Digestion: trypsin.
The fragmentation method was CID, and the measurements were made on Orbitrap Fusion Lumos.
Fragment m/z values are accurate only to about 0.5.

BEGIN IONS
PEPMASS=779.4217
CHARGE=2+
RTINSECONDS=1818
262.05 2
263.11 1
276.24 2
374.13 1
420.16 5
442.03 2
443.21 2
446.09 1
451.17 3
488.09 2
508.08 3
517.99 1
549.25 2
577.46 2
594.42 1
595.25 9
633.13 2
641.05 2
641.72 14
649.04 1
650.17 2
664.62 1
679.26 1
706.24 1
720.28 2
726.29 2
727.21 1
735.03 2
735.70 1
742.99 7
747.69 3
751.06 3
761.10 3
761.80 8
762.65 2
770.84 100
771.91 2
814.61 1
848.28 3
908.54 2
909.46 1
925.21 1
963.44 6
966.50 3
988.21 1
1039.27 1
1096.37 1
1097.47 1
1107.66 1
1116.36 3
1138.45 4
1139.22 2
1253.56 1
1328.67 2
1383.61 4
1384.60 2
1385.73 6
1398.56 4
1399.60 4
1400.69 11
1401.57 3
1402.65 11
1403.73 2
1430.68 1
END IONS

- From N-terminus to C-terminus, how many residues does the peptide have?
  9 amino acid residues.

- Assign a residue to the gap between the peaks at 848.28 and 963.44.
  Difference 115.16, in line with aspartate (D) (residue mass 115.03).

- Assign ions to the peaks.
  770.84 is precursor-H2O^2, 595.25 is y3, 963.44 is b6, 420.16 is b1, 1138.45 is y8, 848.28 is b5, 508.08 is y2, 451.17 is y1, 720.28 is b4, 633.13 is b3

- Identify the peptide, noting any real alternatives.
  (+304.21)-DVNSQDSGK(+304.21) 99%

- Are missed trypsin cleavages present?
  Count: 0.

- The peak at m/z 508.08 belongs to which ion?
  The peak at m/z 508.08 is the ion y2, which here means the last 2 residues (GK), charge 1+.

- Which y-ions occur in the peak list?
  y1, y2, y3 and y8.